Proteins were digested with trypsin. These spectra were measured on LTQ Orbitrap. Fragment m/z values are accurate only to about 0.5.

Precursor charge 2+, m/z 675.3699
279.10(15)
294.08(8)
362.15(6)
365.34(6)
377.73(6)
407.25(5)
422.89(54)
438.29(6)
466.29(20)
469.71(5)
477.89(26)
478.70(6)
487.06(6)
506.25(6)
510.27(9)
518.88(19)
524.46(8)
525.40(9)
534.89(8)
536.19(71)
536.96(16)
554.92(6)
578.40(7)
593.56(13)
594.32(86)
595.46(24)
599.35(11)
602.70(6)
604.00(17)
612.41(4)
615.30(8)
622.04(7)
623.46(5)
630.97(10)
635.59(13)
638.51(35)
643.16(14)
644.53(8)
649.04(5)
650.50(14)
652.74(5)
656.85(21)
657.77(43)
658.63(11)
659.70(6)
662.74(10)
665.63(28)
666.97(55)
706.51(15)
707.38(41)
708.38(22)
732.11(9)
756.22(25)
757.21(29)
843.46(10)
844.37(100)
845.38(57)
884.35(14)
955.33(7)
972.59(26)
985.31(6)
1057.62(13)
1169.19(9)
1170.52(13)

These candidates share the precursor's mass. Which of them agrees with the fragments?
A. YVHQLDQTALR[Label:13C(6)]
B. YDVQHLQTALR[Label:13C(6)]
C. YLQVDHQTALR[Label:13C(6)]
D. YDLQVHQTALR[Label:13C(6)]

YDVQHLQTALR[Label:13C(6)], listed as B. b and y ions that find a matching peak: 9 for A, 19 for B, 10 for C and 11 for D.

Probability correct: 0.99
Assignments:
y7 844.37
y5 594.32
y9^2+ 536.19
y7 iso1 845.38
y7^2+ 422.89
y6 707.38
y8 972.59
b6 756.22
y5 iso1 595.46
y6 iso1 708.38
y4 466.29
b2 279.10
b5 643.16
b7 884.35
y2 294.08
b4 506.25
b8 985.31
y8^2+ 487.06
y3 365.34